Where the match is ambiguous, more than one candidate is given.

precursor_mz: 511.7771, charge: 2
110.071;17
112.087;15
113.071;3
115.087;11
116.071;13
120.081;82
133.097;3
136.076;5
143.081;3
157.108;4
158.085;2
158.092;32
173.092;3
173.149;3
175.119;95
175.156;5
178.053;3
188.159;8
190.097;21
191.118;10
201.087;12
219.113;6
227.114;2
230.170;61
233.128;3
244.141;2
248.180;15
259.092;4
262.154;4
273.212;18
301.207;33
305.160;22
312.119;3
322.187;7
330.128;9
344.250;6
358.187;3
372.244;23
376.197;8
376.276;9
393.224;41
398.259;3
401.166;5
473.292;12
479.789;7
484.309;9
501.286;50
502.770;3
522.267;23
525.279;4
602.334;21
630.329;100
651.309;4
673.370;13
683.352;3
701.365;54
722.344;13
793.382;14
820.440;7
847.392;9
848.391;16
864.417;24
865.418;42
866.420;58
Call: [TMT6plex]-AAEEAFR
Match probability: 99%
Modifications: a TMT 6/10/11-plex tag on the N-terminus | Monoisotopic mass: 1021.5395 Da | Error: +0.1 ppm | Bonds covered: 6 of 6 | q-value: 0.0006
Identified fragments:
110.071;17 = ?
112.087;15 = imm. R-17
113.071;3 = ?
115.087;11 = ?
116.071;13 = ?
120.081;82 = imm. F
133.097;3 = ?
136.076;5 = ?
143.081;3 = ?
157.108;4 = y(1)-18
158.085;2 = ?
158.092;32 = y(1)-17
173.092;3 = int. AE-28
173.149;3 = ?
175.119;95 = y(1)
175.156;5 = ?
178.053;3 = ?
188.159;8 = ?
190.097;21 = ?
191.118;10 = int. AF-28
201.087;12 = int. AE
219.113;6 = int. AF
227.114;2 = ?
230.170;61 = intact tag
233.128;3 = ?
244.141;2 = ?
248.180;15 = ?
259.092;4 = int. EE
262.154;4 = ?
273.212;18 = a(1)
301.207;33 = b(1)
305.160;22 = y(2)-17
312.119;3 = int. AEE-18
322.187;7 = y(2)
330.128;9 = int. AEE
344.250;6 = a(2)
358.187;3 = ?
372.244;23 = b(2)
376.197;8 = y(3)-17
376.276;9 = ?
393.224;41 = y(3)
398.259;3 = ?
401.166;5 = int. AEEA
473.292;12 = a(3)
479.789;7 = ?
484.309;9 = ?
501.286;50 = b(3)
502.770;3 = precursor-18^2+
522.267;23 = y(4)
525.279;4 = ?
602.334;21 = a(4)
630.329;100 = b(4)
651.309;4 = y(5)
673.370;13 = a(5)
683.352;3 = b(5)-18
701.365;54 = b(5)
722.344;13 = y(6)
793.382;14 = ?
820.440;7 = ?
847.392;9 = ?
848.391;16 = ?
864.417;24 = ?
865.418;42 = ?
866.420;58 = ?

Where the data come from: Digested with trypsin.